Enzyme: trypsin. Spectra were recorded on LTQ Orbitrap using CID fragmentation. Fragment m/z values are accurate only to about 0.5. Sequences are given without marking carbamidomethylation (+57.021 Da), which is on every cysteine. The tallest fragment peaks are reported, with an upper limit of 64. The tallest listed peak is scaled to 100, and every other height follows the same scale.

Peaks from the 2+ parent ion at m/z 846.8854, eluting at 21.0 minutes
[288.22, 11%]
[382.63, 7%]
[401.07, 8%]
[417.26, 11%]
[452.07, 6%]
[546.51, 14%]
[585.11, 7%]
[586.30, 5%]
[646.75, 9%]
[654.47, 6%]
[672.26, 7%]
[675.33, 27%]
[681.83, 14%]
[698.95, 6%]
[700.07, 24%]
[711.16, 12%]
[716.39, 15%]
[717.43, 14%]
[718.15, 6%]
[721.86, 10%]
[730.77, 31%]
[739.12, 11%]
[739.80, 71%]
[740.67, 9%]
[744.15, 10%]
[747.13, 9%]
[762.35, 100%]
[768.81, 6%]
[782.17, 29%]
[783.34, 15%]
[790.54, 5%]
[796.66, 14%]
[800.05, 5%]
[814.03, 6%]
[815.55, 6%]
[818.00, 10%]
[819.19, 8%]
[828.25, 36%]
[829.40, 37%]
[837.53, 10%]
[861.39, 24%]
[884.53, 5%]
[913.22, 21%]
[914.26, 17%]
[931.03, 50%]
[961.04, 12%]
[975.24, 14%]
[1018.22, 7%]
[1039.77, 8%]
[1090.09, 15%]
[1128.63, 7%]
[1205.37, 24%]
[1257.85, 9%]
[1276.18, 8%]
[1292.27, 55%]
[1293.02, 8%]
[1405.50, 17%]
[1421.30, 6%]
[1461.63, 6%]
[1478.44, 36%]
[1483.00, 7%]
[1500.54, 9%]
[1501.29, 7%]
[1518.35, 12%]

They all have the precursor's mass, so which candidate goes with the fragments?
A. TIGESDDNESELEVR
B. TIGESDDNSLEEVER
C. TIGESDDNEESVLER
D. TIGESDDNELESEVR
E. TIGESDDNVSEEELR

TIGESDDNVSEEELR, choice E. Matching the b and y ions to the spectrum gives 15 for A, 14 for B, 17 for C, 15 for D and 23 for E.

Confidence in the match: 99%
Peak annotations:
288.22	y2
417.26	y3
675.33	y5
762.35	y6
861.39	y7
975.24	y8
1205.37	y10
1292.27	y11
646.75	y11++
1421.30	y12
711.16	y12++
1478.44	y13
739.80	y13++
796.66	y14++
401.07	b4
718.15	b7
931.03	b9
1018.22	b10
1276.18	b12
1405.50	b13
1518.35	b14
744.15	y6-H2O
1461.63	y13-NH3
730.77	y13-H2O++
585.11	b6-H2O
700.07	b7-H2O
814.03	b8-H2O
913.22	b9-H2O
1500.54	b14-H2O
837.53	prec-H2O++